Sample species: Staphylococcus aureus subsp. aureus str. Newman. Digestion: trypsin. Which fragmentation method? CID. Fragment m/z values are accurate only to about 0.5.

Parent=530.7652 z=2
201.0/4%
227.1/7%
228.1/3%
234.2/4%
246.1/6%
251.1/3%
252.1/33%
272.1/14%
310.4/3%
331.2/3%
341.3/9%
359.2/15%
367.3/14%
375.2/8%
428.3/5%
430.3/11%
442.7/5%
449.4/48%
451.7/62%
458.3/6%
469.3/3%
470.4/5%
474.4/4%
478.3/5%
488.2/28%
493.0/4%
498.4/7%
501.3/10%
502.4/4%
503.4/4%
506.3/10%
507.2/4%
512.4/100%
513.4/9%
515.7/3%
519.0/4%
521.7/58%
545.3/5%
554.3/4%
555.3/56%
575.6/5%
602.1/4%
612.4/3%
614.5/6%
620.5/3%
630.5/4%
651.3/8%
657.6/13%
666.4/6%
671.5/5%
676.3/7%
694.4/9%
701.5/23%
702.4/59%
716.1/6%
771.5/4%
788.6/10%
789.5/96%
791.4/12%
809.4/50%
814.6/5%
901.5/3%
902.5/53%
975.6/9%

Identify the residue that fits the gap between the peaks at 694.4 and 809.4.
The observed gap, 115.0, agrees with the residue mass of aspartate (D), 115.0.

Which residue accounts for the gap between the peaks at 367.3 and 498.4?
The separation is 131.1, consistent with methionine (M) at residue mass 131.0.

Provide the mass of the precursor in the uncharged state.
Neutral mass = 2 × (m/z − 1.00728) = 1059.516 Da.

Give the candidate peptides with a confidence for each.
* SALSFGMDPK[+8.0142]: firm

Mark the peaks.
252.1 y2; 367.3 y3; 498.4 y4; 555.3 y5; 702.4 y6; 789.5 y7; 902.5 y8; 451.7 y8++; 272.1 b3; 359.2 b4; 506.3 b5; 694.4 b7; 809.4 b8; 234.2 y2-H2O; 771.5 y7-H2O; 341.3 b4-H2O; 488.2 b5-H2O; 545.3 b6-H2O; 676.3 b7-H2O; 791.4 b8-H2O; 331.2 a4; 666.4 a7; 521.7 p-H2O++; 507.2 b5 iso1

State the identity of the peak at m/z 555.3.
For m/z 555.3, the assignment is y5: the last 5 residues (GMDPK), charge 1+.